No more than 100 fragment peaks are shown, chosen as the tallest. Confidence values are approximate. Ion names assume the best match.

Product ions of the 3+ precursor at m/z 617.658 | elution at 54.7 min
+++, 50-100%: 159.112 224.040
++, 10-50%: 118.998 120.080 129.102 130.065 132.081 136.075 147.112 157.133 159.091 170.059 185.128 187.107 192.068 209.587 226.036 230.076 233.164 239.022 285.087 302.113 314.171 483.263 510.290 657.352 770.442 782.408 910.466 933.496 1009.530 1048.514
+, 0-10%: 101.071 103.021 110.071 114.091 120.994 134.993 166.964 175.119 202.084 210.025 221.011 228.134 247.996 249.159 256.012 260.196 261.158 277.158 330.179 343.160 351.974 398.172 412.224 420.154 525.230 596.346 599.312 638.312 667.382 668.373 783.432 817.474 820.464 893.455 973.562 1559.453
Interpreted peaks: 101.071 immonium Q | 110.071 immonium H | 129.102 y1-18 | 147.112 y1 | 159.112 a2 | 187.107 b2 | 314.171 internal IEA | 343.160 internal DNI | 412.224 y4 | 483.263 y5 | 596.346 y6 | 667.382 y7 | 782.408 y8 | 910.466 y9 | 1009.530 y10
Ranking:
1) SVDNIEALVQDAIAHGAK, firm, 99%
Modifications: none
Formula: C79H131N23O28
Theoretical neutral mass: 1849.9534 Da
Matched intensity: 24%
Measured neutral mass: 1849.952 Da

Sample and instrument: Proteins were cut into peptides with trypsin. Data were collected on Q Exactive HF.